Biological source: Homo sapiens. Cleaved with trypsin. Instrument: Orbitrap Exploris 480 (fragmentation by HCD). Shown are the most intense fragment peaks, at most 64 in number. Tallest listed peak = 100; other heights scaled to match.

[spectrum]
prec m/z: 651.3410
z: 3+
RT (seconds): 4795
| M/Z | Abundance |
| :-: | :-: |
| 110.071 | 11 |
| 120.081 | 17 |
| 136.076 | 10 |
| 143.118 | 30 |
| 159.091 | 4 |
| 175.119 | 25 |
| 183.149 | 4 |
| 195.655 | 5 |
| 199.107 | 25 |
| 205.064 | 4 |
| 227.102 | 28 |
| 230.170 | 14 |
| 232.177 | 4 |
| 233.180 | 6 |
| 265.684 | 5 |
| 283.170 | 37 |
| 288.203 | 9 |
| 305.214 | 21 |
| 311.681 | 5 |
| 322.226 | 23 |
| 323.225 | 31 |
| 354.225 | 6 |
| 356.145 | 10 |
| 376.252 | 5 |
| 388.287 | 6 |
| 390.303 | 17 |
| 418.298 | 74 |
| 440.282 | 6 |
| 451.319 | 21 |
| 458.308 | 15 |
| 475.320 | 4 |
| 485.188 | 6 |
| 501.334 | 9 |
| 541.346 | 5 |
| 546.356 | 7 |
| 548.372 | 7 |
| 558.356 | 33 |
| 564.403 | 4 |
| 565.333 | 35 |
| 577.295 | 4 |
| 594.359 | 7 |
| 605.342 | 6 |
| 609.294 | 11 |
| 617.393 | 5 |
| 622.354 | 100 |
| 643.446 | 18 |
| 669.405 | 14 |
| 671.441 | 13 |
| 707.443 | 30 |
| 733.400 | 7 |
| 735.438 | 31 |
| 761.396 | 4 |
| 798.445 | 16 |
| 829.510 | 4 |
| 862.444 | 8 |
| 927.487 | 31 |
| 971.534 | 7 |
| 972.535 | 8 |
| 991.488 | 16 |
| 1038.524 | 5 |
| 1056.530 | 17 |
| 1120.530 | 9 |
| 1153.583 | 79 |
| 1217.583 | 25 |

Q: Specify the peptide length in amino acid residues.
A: The peptide is 14 residues long.

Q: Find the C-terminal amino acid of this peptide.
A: Arginine, i.e. R.

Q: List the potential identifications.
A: [TMTpro]-IM[Oxidation]GIPEEEQM[Oxidation]GLLR (prob. 99%)

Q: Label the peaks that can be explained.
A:
b3	622.35
y10-CH4SO	1153.58
b1	418.30
b2	565.33
b3-CH4SO	558.36
y8-CH4SO	927.49
b4	735.44
a4	707.44
y10	1217.58
y1	175.12
intact tag	305.21
a1	390.30
y9-CH4SO	1056.53
y8	991.49
y7-CH4SO	798.45
y4	458.31
y6-CH4SO	669.41
b4-CH4SO	671.44
y10^2	609.29
int PEE	356.15
y2	288.20
y9	1120.53
b2-CH4SO	501.33
y7	862.44
y6	733.40
a3	594.36
y5	605.34
int PEEE	485.19
y5-CH4SO	541.35
y10-CH4SO^2	577.30

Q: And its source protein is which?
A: Myosin-9 (MYH9, P35579), residues 328 to 341.

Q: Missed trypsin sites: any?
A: None were missed.

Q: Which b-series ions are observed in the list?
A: b1, b2, b3 and b4.